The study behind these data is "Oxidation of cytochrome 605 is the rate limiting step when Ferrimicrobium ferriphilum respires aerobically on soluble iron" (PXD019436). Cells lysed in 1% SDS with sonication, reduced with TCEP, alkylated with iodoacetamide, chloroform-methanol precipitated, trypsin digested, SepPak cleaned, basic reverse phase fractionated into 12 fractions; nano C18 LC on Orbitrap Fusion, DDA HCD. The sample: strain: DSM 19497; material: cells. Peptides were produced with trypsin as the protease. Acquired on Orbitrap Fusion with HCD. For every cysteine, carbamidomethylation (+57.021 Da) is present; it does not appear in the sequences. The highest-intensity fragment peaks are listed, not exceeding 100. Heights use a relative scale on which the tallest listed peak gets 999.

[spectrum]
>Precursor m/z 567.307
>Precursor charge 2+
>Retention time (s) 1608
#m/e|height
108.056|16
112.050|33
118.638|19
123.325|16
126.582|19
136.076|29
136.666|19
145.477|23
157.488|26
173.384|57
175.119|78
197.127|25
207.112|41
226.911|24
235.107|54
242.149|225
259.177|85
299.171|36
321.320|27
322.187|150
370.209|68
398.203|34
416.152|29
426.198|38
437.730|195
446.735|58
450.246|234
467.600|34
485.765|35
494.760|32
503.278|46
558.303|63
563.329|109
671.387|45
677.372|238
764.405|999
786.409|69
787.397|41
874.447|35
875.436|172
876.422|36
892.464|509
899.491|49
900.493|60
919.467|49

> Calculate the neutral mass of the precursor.
Subtract 1.00728 from the m/z and multiply the result by 2: 1132.599 Da.

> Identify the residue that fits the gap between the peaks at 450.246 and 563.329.
Gap 113.083: leucine or isoleucine (L/I), residue mass 113.084.

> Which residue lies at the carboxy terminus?
That is arginine (R).

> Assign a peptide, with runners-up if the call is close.
AGLQSNIQFR
Confidence in the match: 0.99

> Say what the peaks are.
[(175.119, "y1"), (242.149, "b3"), (299.171, "internal GLQ"), (322.187, "y2"), (370.209, "b4"), (437.730, "y7-H2O++"), (446.735, "y7++"), (450.246, "y3"), (494.760, "y8-NH3++"), (503.278, "y8++"), (558.303, "precursor-H2O++"), (563.329, "y4"), (677.372, "y5"), (764.405, "y6"), (874.447, "y7-H2O"), (875.436, "y7-NH3"), (892.464, "y7")]

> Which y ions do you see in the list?
y1, y2, y3, y4, y5, y6, y7 and y8.